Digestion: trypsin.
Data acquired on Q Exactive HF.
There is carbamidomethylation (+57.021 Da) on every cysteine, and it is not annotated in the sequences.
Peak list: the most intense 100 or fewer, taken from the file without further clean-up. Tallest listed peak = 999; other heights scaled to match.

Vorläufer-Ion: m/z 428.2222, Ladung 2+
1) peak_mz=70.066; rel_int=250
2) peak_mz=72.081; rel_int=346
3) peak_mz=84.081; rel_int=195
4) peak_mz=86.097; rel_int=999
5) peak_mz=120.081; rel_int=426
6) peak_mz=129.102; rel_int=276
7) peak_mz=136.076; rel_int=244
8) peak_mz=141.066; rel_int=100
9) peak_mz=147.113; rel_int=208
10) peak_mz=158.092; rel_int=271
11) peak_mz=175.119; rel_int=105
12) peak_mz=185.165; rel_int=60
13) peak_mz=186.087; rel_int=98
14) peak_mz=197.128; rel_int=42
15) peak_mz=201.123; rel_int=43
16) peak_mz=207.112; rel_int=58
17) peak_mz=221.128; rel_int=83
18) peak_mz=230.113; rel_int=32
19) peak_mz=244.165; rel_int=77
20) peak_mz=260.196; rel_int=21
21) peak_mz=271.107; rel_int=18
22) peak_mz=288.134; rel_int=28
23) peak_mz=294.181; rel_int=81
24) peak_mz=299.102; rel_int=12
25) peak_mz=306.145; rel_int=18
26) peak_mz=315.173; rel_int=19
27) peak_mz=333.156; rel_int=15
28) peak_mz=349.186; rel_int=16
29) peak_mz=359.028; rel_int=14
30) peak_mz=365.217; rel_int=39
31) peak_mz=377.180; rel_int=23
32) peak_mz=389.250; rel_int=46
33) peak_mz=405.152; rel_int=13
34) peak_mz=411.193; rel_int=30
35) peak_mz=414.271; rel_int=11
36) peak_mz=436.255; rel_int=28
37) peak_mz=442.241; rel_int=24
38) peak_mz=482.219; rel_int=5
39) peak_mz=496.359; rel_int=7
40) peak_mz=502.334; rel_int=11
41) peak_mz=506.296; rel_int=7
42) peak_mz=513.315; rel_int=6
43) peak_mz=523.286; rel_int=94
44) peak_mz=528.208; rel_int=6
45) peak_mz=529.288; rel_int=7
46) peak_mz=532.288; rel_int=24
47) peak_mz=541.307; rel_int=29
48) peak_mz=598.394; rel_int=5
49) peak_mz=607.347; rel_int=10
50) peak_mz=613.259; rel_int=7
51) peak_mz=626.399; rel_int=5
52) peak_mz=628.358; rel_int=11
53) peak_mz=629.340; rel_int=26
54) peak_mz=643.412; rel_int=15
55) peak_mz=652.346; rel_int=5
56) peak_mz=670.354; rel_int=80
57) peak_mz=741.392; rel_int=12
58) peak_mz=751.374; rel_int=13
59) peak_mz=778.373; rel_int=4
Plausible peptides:
  NAFSAAFK (prob. 0.99)
PTMs: none
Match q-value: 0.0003
What each peak is: 147.11 -> y1 +K, 294.18 -> y2 +F, 365.22 -> y3 +A, 436.26 -> y4 +A, 523.29 -> y5 +S, 670.35 -> y6 +F, 741.39 -> y7 +A, 186.09 -> b2 +NA, 333.16 -> b3 +F, 129.10 -> y1-H2O, 652.35 -> y6-H2O, 158.09 -> a2, 230.11 -> int. SAA, 288.13 -> int. AFS-H2O, 306.15 -> int. AFS, 377.18 -> int. AFSA, 84.08 -> Imm-K-NH3, 120.08 -> Imm-F